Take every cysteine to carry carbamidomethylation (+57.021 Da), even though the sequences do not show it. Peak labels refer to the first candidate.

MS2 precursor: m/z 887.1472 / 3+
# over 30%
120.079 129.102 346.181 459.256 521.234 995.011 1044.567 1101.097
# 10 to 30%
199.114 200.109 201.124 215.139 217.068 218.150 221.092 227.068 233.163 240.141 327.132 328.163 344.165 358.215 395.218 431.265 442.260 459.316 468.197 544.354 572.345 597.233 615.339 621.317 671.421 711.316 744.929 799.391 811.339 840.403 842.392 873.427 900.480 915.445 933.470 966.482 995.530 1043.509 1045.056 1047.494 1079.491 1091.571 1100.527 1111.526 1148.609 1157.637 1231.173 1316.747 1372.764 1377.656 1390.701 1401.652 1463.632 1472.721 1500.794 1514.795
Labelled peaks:
y18++ 995.011
y19++ 1044.567
y20++ 1101.097
b4 459.256
b3 346.181
y1-H2O 129.102
imm. F 120.079
internal PFL 358.215
b5 572.345
b3-H2O 328.163
b6 671.421
y22++ 1231.173
a4 431.265
y21++ 1157.637
a5 544.354
y21-H2O++ 1148.609
y2 218.150
y2-NH3 201.124
Possible sequences:
1. TPFLLVGTQVDLRDDSNTVEKLAK (confidence 90%)
PTMs: none
Formula: C117H195N31O39
Monoisotopic mass: 2658.4228 Da
Intensity explained: 46%
Observed mass: 2658.420 Da

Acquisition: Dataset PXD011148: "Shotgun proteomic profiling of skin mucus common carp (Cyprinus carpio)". Sample origin: Cyprinus carpio. Recorded for this sample: material: skin mucus; treatment: Ichthyophthirius multifiliis exposure by cohabitation; time: 1 day post-exposure; group: exposed 1 day. Proteolysis: trypsin. Data were collected on TripleTOF 5600.